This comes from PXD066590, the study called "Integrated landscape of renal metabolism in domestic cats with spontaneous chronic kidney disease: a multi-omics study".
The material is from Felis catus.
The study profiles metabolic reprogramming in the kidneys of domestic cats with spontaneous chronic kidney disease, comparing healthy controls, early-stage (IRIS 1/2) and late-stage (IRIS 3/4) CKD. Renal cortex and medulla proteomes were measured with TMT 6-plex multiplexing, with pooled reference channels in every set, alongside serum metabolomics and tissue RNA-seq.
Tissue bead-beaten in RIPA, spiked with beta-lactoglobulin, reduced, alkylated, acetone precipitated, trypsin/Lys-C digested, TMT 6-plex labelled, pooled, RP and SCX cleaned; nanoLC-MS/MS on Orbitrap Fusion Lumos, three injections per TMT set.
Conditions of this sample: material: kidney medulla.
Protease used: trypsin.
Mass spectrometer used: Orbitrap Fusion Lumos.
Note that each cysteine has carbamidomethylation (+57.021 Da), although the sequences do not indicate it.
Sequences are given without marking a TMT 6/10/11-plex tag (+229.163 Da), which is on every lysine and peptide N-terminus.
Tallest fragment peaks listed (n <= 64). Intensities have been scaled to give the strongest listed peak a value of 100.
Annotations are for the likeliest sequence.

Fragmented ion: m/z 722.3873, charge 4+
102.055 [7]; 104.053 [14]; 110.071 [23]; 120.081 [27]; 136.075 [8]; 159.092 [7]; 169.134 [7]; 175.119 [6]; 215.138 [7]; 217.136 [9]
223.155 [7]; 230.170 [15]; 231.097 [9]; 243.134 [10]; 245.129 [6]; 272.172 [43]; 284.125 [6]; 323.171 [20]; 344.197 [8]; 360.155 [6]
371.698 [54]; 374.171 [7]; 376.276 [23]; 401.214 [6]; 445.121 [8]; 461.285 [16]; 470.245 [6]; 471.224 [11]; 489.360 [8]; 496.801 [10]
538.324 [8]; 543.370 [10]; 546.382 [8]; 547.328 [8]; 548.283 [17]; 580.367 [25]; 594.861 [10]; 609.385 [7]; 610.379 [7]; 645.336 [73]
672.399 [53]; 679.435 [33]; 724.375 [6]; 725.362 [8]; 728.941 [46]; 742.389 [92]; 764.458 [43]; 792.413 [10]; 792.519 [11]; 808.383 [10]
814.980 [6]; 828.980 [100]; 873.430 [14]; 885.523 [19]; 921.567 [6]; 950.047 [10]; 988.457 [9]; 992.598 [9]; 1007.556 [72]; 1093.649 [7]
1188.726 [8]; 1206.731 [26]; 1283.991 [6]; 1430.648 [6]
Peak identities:
m/z 102.055: E immonium
m/z 104.053: M immonium
m/z 110.071: H immonium
m/z 120.081: F immonium
m/z 175.119: y1
m/z 215.138: int. TL
m/z 230.170: cleaved tag
m/z 243.134: int. LE
m/z 245.129: int. PF
m/z 272.172: y2
m/z 323.171: y5^2
m/z 371.698: y6^2
m/z 374.171: int. PFE
m/z 401.214: y3
m/z 471.224: int. PPFE
m/z 538.324: int. PVVLE
m/z 548.283: y4
m/z 580.367: b4
m/z 645.336: y5
m/z 672.399: b11^2
m/z 679.435: b5
m/z 724.375: y6-H2O
m/z 725.362: y6-NH3
m/z 728.941: b12^2
m/z 742.389: y6
m/z 764.458: b13^2
m/z 792.519: b6
m/z 828.980: b14^2
m/z 873.430: y7
m/z 885.523: b15^2
m/z 921.567: b7
m/z 950.047: b16^2
m/z 988.457: y8
m/z 992.598: b8
m/z 1007.556: b17^2
m/z 1093.649: b9
m/z 1188.726: b10-H2O
m/z 1206.731: b10
Peptide: GPPVVLEATLHLAEIEDMPPFEPR (near certain, 99%)
PTMs: only the fixed ones
Formula: C129[13C]4H209N30[15N]O38S
Monoisotopic mass: 2885.5200 Da
Precursor error: +0.0 ppm
Protein: Protein tyrosine kinase 7 (inactive) (PTK7, A0ABI8AJ83)
Species: Felis catus
Order taken from the database: G1-V4